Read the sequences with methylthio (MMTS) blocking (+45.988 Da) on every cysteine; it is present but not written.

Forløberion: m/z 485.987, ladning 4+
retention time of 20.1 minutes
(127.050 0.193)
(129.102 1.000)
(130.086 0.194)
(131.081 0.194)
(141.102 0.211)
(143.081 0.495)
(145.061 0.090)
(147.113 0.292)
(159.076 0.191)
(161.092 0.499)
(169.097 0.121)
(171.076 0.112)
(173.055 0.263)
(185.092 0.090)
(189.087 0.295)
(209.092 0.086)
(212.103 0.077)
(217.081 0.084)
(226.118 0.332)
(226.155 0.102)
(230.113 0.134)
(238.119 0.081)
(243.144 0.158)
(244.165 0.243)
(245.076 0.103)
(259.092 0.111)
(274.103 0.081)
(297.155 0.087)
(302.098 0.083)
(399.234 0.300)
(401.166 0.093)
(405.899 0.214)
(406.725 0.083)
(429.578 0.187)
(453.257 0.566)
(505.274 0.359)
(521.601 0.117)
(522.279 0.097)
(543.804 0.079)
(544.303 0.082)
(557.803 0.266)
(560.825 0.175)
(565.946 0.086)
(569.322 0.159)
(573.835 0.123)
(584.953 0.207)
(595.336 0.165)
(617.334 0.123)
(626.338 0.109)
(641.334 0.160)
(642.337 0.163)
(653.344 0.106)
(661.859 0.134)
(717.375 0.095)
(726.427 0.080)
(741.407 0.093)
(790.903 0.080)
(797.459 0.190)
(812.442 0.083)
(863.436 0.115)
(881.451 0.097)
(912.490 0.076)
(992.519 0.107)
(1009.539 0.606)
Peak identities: 129.102: y1-H2O, 1009.539: y9, 161.092: a2, 505.274: y9²⁺, 399.234: y7²⁺, 189.087: b2, 147.113: y1, 584.953: y16³⁺, 130.086: y1-NH3, 797.459: y7, 569.322: y10²⁺, 661.859: y12²⁺, 617.334: y11-H2O²⁺, 171.076: b2-H2O, 626.338: y11²⁺, 992.519: y9-NH3, 653.344: y12-NH3²⁺, 717.375: y13-H2O²⁺, 565.946: y15³⁺, 302.098: int. GDE, 274.103: int. TGD, 726.427: y6, 790.903: y14²⁺, 912.490: y8
ID: STGDEEANKPDAPRPTQK
How sure: 99%
Other contenders: none
PTMs: none
Elemental formula: C79H129N25O32
Calculated monoisotopic mass: 1939.9235 Da
Cleavages seen: 11 of 17
From protein: Mg-protoporphyrin IX chelatase (AXG93_93s1460, A0A176WSA2)
Location: 685-702

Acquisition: Sample origin: Marchantia polymorpha. Cleaved with trypsin. Fragmentation: HCD; instrument: Orbitrap Exploris 480.